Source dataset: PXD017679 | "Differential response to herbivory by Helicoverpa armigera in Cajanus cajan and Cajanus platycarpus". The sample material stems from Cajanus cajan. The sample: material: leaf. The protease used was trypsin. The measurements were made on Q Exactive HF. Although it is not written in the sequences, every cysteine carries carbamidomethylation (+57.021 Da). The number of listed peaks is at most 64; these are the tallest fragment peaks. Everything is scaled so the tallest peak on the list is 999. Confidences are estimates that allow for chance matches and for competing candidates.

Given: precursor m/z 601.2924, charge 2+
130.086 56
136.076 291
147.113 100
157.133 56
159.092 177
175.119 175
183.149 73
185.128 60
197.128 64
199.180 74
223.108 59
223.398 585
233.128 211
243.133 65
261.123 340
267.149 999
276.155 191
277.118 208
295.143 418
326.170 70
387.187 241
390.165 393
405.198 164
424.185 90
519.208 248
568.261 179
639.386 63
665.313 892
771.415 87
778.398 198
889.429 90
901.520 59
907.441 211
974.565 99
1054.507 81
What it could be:
#1 FFELPYEEK (very high)
Chemical formula: C59H80N10O17 | Monoisotopic mass: 1200.5703 Da | Mass error: -0.0 ppm | Matched intensity: 77% | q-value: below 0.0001 | Source protein: Gibberellin 2-beta-dioxygenase 1 (KK1_038450, A0A151RC71) | Location: 70-78 | Observed mass: 1200.570 Da
Marked peaks: 130.086 (y1-17), 136.076 (Imm-Y), 147.113 (y1), 233.128 (int PY-28), 243.133 (int EL), 261.123 (int PY), 267.149 (a2), 276.155 (y2), 277.118 (int FE), 295.143 (b2), 387.187 (y3-18), 390.165 (int PYE), 405.198 (y3), 424.185 (b3), 519.208 (int PYEE), 568.261 (y4), 665.313 (y5), 778.398 (y6), 889.429 (y7-18), 907.441 (y7), 1054.507 (y8)